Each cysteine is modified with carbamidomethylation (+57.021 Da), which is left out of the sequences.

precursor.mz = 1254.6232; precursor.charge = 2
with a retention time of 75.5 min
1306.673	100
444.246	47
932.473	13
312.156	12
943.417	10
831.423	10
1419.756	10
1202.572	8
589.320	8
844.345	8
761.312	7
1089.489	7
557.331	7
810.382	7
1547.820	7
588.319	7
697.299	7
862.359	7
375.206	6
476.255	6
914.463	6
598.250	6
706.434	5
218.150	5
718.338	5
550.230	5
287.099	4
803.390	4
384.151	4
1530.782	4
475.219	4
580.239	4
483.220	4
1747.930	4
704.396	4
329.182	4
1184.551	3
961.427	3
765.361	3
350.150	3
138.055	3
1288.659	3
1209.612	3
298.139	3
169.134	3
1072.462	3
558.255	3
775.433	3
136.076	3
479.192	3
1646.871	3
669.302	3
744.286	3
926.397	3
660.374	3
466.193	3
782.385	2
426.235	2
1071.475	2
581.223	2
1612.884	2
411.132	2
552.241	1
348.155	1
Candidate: (+43.01)-ENPVDYTVQIPPSTTYAITPMK
ID confidence: 99%
Calculated monoisotopic mass: 2507.2254 Da; Error: +2.6 ppm; Backbone bonds with an ion: 13 of 21; Source protein: Interleukin enhancer-binding factor 3 (ILF3, Q12906); Position in protein: 350-371; Species: Homo sapiens; Observed mass: 2507.232 Da; Order not fixed by the main ion series: E1-N2, P12-Y16, A17-I18, P20-K22
Interpreted peaks: y3+ 375.206, y4+ 476.255, y6+ 660.374, y11+ 1209.612, y12+ 1306.673, y13+ 1419.756, y14+ 1547.820, y15+ 1646.871, y16+ 1747.930, b2+ 287.099, b3+ 384.151, b4+ 483.220, b5+ 598.250, b6+ 761.312, b7+ 862.359, b8+ 961.427, b9+ 1089.489, b10+ 1202.572, y12-H2O+ 1288.659, y14-NH3+ 1530.782, b4-NH3+ 466.193, b5-H2O+ 580.239, b5-NH3+ 581.223, b6-NH3+ 744.286, b7-H2O+ 844.345, b8-H2O+ 943.417, b9-H2O+ 1071.475, b9-NH3+ 1072.462, b10-H2O+ 1184.551, internal-PVD 312.156, internal-TVQ 329.182, internal-PVDY 475.219, immonium Y 136.076

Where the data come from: In terms of species, the sample is from Homo sapiens. Experimental condition: material: kidney tissue; method: LC-MS/MS, Q Exactive HF. Ions fragmented via HCD.